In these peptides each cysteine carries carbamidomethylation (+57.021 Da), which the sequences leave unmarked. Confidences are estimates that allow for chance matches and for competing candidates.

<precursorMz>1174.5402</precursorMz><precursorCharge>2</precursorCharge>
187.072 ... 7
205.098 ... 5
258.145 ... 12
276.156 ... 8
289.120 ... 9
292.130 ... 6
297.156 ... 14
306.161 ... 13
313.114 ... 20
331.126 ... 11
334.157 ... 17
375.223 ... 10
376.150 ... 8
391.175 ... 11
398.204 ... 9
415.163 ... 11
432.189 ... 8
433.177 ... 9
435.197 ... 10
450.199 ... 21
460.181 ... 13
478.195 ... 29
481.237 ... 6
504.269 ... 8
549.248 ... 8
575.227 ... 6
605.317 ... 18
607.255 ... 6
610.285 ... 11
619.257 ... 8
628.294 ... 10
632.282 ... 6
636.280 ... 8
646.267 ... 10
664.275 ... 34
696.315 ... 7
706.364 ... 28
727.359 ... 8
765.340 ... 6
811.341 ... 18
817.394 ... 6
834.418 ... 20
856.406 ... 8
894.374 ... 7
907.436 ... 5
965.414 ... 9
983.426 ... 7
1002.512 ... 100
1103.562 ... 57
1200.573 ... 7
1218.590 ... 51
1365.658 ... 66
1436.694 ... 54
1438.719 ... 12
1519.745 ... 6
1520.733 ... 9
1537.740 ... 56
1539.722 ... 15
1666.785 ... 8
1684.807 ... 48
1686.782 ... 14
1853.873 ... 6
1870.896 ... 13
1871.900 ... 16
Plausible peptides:
- DASGFWFTAFDTPAQTTEVEK 0.99
Modified residues: none; Elemental formula: C107H150N24O36; Matched intensity: 82%; Bonds covered: 16 of 20; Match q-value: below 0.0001; Observed mass: 2347.066 Da; Residues the ladder does not order: D1-A2, S3-G4, P13-A14, E20-K21
Identified fragments: y2 at 276.156, y3 at 375.223, y4 at 504.269, y5 at 605.317, y6 at 706.364, y7 at 834.418, y9 at 1002.512, y10 at 1103.562, y11 at 1218.590, y12 at 1365.658, y13 at 1436.694, y14 at 1537.740, y15 at 1684.807, y16 at 1870.896, b2 at 187.072, b4 at 331.126, b5 at 478.195, b6 at 664.275, b7 at 811.341, b9 at 983.426, y2-H2O at 258.145, y7-NH3 at 817.394, y11-H2O at 1200.573, y14-H2O at 1519.745, y15-H2O at 1666.785, y16-NH3 at 1853.873, b4-H2O at 313.114, b5-H2O at 460.181, b6-H2O at 646.267, b8-H2O at 894.374, b9-H2O at 965.414, a5 at 450.199, a6 at 636.280, internal GF at 205.098, internal SGF at 292.130, internal PAQ at 297.156, internal FW-CO at 306.161, internal FW at 334.157, internal GFW at 391.175, internal TPAQ at 398.204, internal PAQTTE at 628.294, y16 M+1 at 1871.900

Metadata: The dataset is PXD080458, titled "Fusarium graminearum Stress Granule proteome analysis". The biological source of the sample is Fusarium graminearum. Sample conditions: extract: stress granule-enriched fraction. The proteins underwent trypsin digestion. The instrument used was Q Exactive.